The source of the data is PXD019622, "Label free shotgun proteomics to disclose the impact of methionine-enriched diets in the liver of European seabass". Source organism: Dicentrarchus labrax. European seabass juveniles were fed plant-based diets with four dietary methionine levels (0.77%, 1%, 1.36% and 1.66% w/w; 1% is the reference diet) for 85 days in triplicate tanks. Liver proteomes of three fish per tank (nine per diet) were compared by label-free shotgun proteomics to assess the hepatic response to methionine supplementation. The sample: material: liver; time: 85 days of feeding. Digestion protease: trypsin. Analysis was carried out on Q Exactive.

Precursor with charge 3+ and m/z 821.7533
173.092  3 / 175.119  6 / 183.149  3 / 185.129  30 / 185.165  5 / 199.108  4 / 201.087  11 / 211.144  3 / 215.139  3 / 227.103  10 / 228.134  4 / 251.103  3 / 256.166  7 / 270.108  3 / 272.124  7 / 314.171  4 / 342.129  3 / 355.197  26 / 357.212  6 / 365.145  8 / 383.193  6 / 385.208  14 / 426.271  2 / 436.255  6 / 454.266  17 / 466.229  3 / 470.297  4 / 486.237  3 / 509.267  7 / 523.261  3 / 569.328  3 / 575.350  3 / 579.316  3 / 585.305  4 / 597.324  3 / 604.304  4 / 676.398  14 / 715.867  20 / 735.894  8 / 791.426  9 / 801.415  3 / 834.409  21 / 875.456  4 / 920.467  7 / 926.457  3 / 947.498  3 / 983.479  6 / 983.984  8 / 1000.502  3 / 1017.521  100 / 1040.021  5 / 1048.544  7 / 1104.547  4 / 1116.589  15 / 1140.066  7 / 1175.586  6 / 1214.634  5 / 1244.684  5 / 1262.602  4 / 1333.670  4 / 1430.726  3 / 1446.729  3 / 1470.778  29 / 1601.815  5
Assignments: y1 +R (175.119); y5 (575.350); y6 +T (676.398); y7 +D (791.426); y8 +E (920.467); y9 +P (1017.521); y9^2 (509.267); y10 +V (1116.589); y11 +K (1244.684); y13 +PE (1470.778); y13^2 (735.894); y14 +M (1601.815); y14^2 (801.415); y16^2 +SY (926.457); y17^2 +N (983.479); y18^2 +L (1040.021); y19^2 +E (1104.547); y20^2 +A (1140.066); y21^2 +A (1175.586); b2 +LA (185.129); b3 +A (256.166); b4 +E (385.208); b13 (1446.729); y9-NH3 (1000.502); a4 (357.212); int(AE-CO) (173.092); int(PE-CO) (199.108); int(AE) (201.087); int(PE) (227.103); int(LN) (228.134); int(SY) (251.103); int(AAE) (272.124); int(AEL) (314.171); int(PED) (342.129); int(PEK) (355.197); int(NSY) (365.145); int(PEKV) (454.266); int(MPEK) (486.237); y17^2+i (983.984)
Peptide candidates: {"LAAELNSYMPEKVPEDTSSILR": "99%"}
Matched intensity: 76%
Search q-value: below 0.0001
Taxon: Dicentrarchus labrax
Residues the ladder does not order: S7-Y8, P10-E11, S18-L21